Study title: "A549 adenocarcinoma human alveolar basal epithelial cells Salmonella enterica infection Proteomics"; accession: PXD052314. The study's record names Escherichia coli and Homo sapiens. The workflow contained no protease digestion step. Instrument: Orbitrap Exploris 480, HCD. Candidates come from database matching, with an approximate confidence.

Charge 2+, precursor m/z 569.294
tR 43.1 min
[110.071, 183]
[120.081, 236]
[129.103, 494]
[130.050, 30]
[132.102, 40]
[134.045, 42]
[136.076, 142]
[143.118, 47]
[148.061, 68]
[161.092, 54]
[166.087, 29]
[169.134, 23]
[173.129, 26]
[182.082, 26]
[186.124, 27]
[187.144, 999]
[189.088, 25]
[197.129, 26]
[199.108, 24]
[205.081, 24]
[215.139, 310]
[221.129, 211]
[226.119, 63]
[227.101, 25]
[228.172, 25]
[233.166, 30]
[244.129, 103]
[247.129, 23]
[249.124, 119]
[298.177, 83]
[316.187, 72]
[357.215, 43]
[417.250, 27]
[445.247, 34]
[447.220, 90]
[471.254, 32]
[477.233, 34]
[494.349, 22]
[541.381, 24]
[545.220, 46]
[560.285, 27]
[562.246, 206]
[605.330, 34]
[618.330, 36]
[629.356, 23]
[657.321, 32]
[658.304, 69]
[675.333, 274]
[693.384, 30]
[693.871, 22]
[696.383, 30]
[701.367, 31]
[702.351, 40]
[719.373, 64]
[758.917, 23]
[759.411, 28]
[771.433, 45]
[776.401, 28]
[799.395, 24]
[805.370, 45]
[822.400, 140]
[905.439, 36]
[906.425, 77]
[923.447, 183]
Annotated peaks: {"imm. F": 120.081, "y(1)-H2O+": 130.050, "y(1)+": 148.061, "a(2)+": 187.144, "b(2)-H2O+": 197.129, "y(2)+": 205.081, "b(2)+": 215.139, "int TF-CO": 221.129, "int DK": 244.129, "int TF": 249.124, "b(3)-H2O+": 298.177, "b(3)+": 316.187, "int IDK": 357.215, "b(4)-H2O+": 445.247, "y(4)+": 447.220, "int IDKN": 471.254, "int TFID": 477.233, "y(5)-NH3+": 545.220, "p-H2O++": 560.285, "y(5)+": 562.246, "y(6)-H2O+": 657.321, "y(6)-NH3+": 658.304, "y(6)+": 675.333, "y(7)-NH3+": 805.370, "y(7)+": 822.400, "y(8)-H2O+": 905.439, "y(8)-NH3+": 906.425, "y(8)+": 923.447}
ID: TLTFIDKNGE, secure, 99%
Modifications: none
Calculated mass: 1136.5714 Da
Backbone bonds with an ion: 7 of 9
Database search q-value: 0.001
Protein match: Activator of 90 kDa heat shock protein ATPase homolog 1 (AHSA1, O95433)
Protein positions: 288-297
Organism: Homo sapiens
Precursor neutral mass: 1136.573 Da
Stretches of unproven order: T1-L2, K7-N8